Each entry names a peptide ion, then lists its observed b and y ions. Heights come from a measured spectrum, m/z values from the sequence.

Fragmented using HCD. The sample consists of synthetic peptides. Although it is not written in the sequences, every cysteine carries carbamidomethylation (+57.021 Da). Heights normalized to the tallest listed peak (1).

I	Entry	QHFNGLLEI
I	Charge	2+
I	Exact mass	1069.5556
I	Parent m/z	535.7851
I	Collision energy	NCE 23
#m/e  RA  ion
132.102  0.563  y1
261.145  0.349  y2
349.174  0.073  b6 2+
374.229  0.119  y3
405.716  0.192  b7 2+
470.238  0.261  b8 2+
584.258  0.128  b5
697.342  0.864  b6
810.426  1.000  b7
939.468  0.643  b8

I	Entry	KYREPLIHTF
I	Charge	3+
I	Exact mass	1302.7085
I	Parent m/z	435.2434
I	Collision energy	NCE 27
#m/e  RA  ion
166.086  0.526  y1
224.637  0.011  b3 2+
267.134  0.648  y2
289.158  0.151  b4 2+
337.685  0.023  b5 2+
364.211  0.051  y6 2+
394.227  0.095  b6 2+
404.193  0.155  y3
450.769  0.200  b7 2+
506.782  0.108  y8 2+
517.277  0.092  y4
519.298  1.000  b8 2+
569.822  0.260  b9 2+
577.309  0.059  b4
588.314  0.852  y9 2+
630.361  0.044  y5
727.414  0.104  y6
787.446  0.069  b6
900.530  0.230  b7

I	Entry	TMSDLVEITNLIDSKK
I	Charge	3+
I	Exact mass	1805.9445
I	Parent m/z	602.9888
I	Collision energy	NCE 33
#m/e  RA  ion
147.113  0.664  y1
233.095  0.399  b2
362.240  0.251  y3
477.267  0.381  y4
580.830  0.236  y10 2+
590.351  0.465  y5
630.364  0.257  y11 2+
647.307  0.241  b6
703.435  0.255  y6
787.935  0.819  y14 2+
817.478  0.600  y7
853.456  0.227  y15 2+
918.525  1.000  y8
1031.609  0.580  y9
1160.652  0.820  y10
1259.721  0.251  y11

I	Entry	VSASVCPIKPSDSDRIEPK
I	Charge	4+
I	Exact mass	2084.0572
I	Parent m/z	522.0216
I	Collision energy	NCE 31
#m/e  RA  ion
147.113  0.162  y1
187.108  0.255  b2
244.166  0.349  y2
258.145  0.100  b3
422.730  0.072  y7 2+
494.603  0.058  y13 3+
547.947  0.154  y14 3+
572.286  0.115  y10 2+
580.970  0.130  y15 3+
621.313  0.067  b12 2+
633.660  1.000  y17 3+
636.333  0.073  y11 2+
662.670  0.049  y18 3+
741.402  0.447  y13 2+
821.417  0.226  y14 2+
870.951  0.072  y15 2+
1143.564  0.091  y10

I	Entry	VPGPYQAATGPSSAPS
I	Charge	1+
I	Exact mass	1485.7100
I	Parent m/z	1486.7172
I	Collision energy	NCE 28
#m/e  RA  ion
197.128  0.019  b2
203.103  0.031  y2
274.140  0.011  y3
514.266  0.048  b5
545.257  0.102  y6
602.278  0.116  y7
642.325  0.268  b6
703.326  0.115  y8
713.362  0.549  b7
774.363  0.073  y9
784.399  0.706  b8
845.400  0.068  y10
885.446  0.458  b9
942.468  0.561  b10
973.458  0.066  y11
1039.521  0.044  b11
1126.553  0.124  b12
1213.585  0.176  b13
1233.575  0.074  y13
1284.622  1.000  b14
1290.596  0.238  y14
1381.675  0.031  b15
1387.649  0.314  y15

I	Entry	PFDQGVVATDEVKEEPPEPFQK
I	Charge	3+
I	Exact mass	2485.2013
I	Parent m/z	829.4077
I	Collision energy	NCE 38
#m/e  RA  ion
147.113  0.208  y1
245.128  0.432  b2
275.171  0.260  y2
360.155  0.662  b3
422.240  0.176  y3
488.214  0.083  b4
519.293  0.734  y4
545.235  0.203  b5
644.304  0.214  b6
648.335  0.069  y5
745.388  0.187  y6
814.409  0.090  b8
842.441  1.000  y7
1100.526  0.136  y9
1228.621  0.091  y10

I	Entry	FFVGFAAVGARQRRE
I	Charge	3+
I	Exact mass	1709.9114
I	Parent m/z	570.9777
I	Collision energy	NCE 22
#m/e  RA  ion
148.060  0.018  y1
295.144  0.585  b2
304.162  0.009  y2
394.213  0.089  b3
436.744  0.008  y7 2+
451.234  0.019  b4
486.278  0.011  y8 2+
557.315  0.140  y10 2+
598.302  0.012  b5
630.850  0.116  y11 2+
659.360  0.755  y12 2+
669.340  0.005  b6
708.895  1.000  y13 2+
782.429  0.108  y14 2+
782.436  0.108  b14 2+

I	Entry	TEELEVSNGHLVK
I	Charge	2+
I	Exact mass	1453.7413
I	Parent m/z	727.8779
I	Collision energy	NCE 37
#m/e  RA  ion
147.113  0.217  y1
231.098  1.000  b2
246.181  0.040  y2
359.265  0.103  y3
360.140  0.680  b3
473.224  0.043  b4
496.324  0.106  y4
553.346  0.135  y5
667.389  0.108  y6
754.421  0.469  y7
853.489  0.430  y8
982.532  0.379  y9
1095.616  0.206  y10
1224.658  0.070  y11

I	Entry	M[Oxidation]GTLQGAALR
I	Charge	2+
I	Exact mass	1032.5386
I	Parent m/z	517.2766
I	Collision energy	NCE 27
#m/e  RA  ion
175.119  0.104  y1
205.064  0.581  b2
288.203  0.095  y2
306.112  0.337  b3
308.182  0.044  y6 2+
359.240  0.186  y3
364.724  0.042  y7 2+
415.248  0.029  y8 2+
419.196  0.087  b4
430.277  0.104  y4
487.299  1.000  y5
547.254  0.111  b5
615.357  0.847  y6
675.313  0.014  b7
728.441  0.740  y7
746.350  0.015  b8
829.489  0.221  y8
859.434  0.011  b9
886.510  0.187  y9